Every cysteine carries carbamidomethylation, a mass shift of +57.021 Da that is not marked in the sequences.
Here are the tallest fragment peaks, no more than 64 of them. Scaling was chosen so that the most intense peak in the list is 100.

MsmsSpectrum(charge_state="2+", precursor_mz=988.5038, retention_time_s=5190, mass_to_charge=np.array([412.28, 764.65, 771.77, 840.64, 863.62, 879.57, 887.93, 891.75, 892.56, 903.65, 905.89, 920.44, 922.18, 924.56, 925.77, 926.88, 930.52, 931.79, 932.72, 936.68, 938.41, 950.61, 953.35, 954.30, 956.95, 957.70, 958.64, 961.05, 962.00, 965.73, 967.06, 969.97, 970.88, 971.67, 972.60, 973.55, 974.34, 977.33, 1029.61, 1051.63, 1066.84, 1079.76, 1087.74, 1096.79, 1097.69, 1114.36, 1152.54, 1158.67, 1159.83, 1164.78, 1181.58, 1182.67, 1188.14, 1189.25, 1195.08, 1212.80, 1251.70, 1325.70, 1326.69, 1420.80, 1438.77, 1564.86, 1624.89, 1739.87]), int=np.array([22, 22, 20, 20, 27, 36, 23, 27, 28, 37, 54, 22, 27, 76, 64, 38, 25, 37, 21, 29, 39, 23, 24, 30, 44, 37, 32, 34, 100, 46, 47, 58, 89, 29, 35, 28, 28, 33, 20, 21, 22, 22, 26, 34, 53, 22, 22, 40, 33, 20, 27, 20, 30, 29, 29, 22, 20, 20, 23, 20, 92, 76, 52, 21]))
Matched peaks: y7 764.65 | y8 879.57 | y9 950.61 | y10 1051.63 | y11 1164.78 | y12 1251.70 | y15 1564.86 | b5 412.28 | b12 1097.69 | b13 1212.80 | b14 1325.70 | b15 1438.77 | b17 1624.89 | b18 1739.87 | b15-H2O 1420.80
Ranking: {"GASPVPESSLTADLLSVDAF": "confident"}
Molecular formula: C87H138N20O32; Calculated monoisotopic mass: 1974.9786 Da; Species: Mus musculus; Measured neutral mass: 1974.993 Da

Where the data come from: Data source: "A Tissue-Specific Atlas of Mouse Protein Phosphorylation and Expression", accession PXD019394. Species sampled: Mus musculus. The sample: run type: fraction series; material: brain; extract: whole proteome, in-gel tryptic digest; fraction: 3. The protein sample was treated with trypsin for digestion. Instrument: LTQ Orbitrap; fragmentation: CID. The fragment scans are low resolution (about ±0.5 m/z).